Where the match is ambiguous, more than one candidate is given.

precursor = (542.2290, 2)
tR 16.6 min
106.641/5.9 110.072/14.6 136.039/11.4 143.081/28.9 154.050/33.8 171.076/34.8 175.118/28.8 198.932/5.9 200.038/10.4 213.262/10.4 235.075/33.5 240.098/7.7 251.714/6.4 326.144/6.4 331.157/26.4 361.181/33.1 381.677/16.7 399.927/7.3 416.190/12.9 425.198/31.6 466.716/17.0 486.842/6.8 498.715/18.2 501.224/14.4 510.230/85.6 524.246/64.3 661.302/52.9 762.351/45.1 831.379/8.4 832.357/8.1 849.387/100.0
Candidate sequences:
#1 SM(ox)STHYGER, firm
PTMs: oxidation on M2; Elemental formula: C43H66N14O17S; Calculated mass: 1082.4451 Da; Share of listed intensity explained: 81%; Cleavages seen: 7 of 8; Species: Mus musculus; Precursor neutral mass: 1082.443 Da; Order not shown by the fragments: G7-E8
Labelled peaks: 175.12 y1, 361.18 y3, 524.25 y4, 661.30 y5, 331.16 y5²⁺, 762.35 y6, 381.68 y6²⁺, 849.39 y7, 425.20 y7²⁺, 498.72 y8²⁺, 235.08 b2, 831.38 y7-H2O, 832.36 y7-NH3, 416.19 y7-H2O²⁺, 466.72 y8-CH4SO²⁺, 171.08 b2-CH4SO, 510.23 precursor-CH4SO²⁺, 326.14 int STH, 110.07 Imm-H

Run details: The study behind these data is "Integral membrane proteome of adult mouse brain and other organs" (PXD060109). The sample is from Mus musculus. Experimental condition: genotype: wild type; material: kidney; extract: integral membrane fraction (carbonate-extracted); time: adult. enzyme=trypsin.